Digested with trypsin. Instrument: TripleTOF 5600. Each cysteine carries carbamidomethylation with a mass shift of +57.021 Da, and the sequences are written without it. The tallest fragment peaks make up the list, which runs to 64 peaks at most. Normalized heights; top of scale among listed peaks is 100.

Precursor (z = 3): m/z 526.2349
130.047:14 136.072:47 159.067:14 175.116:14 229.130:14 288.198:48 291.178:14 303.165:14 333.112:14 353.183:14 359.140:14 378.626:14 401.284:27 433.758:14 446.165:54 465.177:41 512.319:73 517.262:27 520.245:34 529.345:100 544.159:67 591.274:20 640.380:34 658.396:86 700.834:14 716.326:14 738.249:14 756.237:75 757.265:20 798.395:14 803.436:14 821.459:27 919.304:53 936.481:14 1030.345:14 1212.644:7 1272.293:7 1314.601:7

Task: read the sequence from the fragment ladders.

The precursor sits at m/z 526.2349 with charge 3+, so the neutral mass is 1575.683 Da.

y ions: C-terminus first, starting mass water plus a proton (19.018):
y1 175.116: +156.098 = R
y2 288.198: +113.082 = L/I
y3 401.284: +113.086 = L/I
y4 529.345: +128.061 = Q
y5 658.396: +129.051 = E
y6 821.459: +163.063 = Y
y7 936.481: +115.022 = D
From the last y ion to the whole peptide (MH+): 640.21 = an unassigned stretch

We read the b series from the N-terminus, starting from a proton (1.007):
b 544.159: +543.152 = an unassigned stretch
b 756.237: +212.078 = a gap that could be D + P
b 919.304: +163.067 = Y

The complement of y 936.481 lies 97.06 from b 544.159: P

Result: (543.152 Da)PDYEQLLR, incomplete where a mass is shown. Leu and Ile weigh the same, so both are written L.

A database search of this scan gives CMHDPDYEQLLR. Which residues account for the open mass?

C[Carbamidomethyl]MHD weighs 543.157, for the gap of 543.152.
Total: 1575.681 Da calculated, 1575.683 Da from the precursor.

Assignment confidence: 0.99
Fragment assignments:
y1 175.116
y2 288.198
b6^2 378.626
y3 401.284
y4-NH3 512.319
y8^2 517.262
y4 529.345
b4 544.159
y5-H2O 640.380
y5 658.396
b6 756.237
y6-H2O 803.436
y6 821.459
b7 919.304
y7 936.481
b8-H2O 1030.345